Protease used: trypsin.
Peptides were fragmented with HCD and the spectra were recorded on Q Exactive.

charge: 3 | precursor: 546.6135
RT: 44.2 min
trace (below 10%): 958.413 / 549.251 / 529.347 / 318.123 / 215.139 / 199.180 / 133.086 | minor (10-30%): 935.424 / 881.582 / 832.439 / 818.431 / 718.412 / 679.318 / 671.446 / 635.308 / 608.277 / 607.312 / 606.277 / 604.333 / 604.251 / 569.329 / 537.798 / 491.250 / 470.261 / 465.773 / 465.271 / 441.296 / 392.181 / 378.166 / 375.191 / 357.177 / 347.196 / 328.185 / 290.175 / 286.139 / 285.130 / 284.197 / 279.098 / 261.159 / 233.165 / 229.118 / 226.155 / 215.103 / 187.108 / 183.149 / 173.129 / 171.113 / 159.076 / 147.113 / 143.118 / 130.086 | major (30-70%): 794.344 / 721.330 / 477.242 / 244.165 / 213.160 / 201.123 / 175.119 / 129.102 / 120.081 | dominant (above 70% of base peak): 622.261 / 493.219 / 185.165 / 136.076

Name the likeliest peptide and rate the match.
IVYDLVDVVEGTC[Carbamidomethyl]R
Reliability: confident, 99%
Other contenders: none

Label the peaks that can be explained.
- y1 +R, 175.12
- y4 +GTC[Carbamidomethyl], 493.22
- y5 +E, 622.26
- y6 +V, 721.33
- y8 +DV, 935.42
- b2 +IV, 213.16
- b4 +YD, 491.25
- b5 +L, 604.33
- b7 +VD, 818.43
- y2-NH3, 318.12
- y5-H2O, 604.25
- a2, 185.17
- int VEG, 286.14
- int DLV, 328.19
- int VYD, 378.17
- int YDL, 392.18
- imm. Y, 136.08

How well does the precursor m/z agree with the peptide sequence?
Since the calculated m/z is 546.6116, the error works out to +3.4 ppm.